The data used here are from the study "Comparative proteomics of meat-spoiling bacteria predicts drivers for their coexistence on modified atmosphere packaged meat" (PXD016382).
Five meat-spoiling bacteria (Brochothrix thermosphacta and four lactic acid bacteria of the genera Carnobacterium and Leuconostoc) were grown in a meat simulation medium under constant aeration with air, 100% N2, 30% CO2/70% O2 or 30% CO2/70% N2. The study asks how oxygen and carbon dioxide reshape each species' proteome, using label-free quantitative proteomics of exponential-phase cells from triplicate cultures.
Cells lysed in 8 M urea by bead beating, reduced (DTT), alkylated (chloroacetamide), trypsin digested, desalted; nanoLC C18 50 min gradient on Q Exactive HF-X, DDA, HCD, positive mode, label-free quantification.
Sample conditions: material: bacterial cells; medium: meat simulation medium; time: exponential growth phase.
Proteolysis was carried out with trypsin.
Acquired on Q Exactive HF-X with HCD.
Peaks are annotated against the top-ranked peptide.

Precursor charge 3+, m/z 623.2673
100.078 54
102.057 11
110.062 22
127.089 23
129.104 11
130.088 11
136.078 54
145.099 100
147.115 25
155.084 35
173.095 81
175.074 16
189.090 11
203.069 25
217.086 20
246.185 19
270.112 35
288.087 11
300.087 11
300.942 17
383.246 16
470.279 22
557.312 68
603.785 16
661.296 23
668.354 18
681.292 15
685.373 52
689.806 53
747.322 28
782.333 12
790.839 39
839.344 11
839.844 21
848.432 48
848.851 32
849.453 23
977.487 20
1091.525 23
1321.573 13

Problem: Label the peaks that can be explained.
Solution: y1 +K = 147.115, y2 +V = 246.185, y3 +H = 383.246, y4 +S = 470.279, y5 +S = 557.312, y6 +Q = 685.373, y7 +Y = 848.432, y8 +E = 977.487, y9 +N = 1091.525, y10^2+ +D = 603.785, y11 +N[Deamidated] = 1321.573, y11^2+ = 661.296, y12^2+ +G = 689.806, y13^2+ +D = 747.322, y14^2+ +S = 790.839, b2 +AT = 173.095, y1-H2O = 129.104, y1-NH3 = 130.088, y12-NH3^2+ = 681.292, y15-H2O^2+ = 839.344, y15-NH3^2+ = 839.844, b2-H2O = 155.084, b3-H2O = 270.112, a2 = 145.099, int SS = 175.074, int TD-CO = 189.090, int DS = 203.069, int TD = 217.086, int DGN[Deamidated] = 288.087, E immonium = 102.057, Y immonium = 136.078

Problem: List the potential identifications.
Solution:
  ATDSDGN[Deamidated]DNEYQSSHVK (prob. 98%)

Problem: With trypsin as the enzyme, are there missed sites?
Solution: It has none.